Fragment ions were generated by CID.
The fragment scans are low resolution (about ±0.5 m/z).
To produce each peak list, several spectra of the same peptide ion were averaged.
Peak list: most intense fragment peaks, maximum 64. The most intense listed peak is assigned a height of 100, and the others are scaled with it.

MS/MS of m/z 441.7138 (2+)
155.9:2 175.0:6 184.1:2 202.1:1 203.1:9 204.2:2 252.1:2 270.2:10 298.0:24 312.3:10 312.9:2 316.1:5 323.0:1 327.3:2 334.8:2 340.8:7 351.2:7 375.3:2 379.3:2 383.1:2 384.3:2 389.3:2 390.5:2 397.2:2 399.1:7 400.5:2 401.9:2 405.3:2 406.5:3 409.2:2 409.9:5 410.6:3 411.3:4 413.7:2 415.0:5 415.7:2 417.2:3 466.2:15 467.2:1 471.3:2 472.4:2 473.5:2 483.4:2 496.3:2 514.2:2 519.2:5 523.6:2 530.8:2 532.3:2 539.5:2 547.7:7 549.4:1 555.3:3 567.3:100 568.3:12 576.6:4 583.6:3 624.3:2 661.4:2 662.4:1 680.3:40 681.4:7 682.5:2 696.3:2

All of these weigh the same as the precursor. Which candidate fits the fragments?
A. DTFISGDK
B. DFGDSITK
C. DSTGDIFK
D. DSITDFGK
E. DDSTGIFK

Option D, DSITDFGK.

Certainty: 99%
Assigned peaks:
175.0  a2
203.1  b2
298.0  b3-H2O
316.1  b3
351.2  y3
399.1  b4-H2O
417.2  b4
466.2  y4
467.2  y4 isotope
567.3  y5
568.3  y5 isotope
680.3  y6
681.4  y6 isotope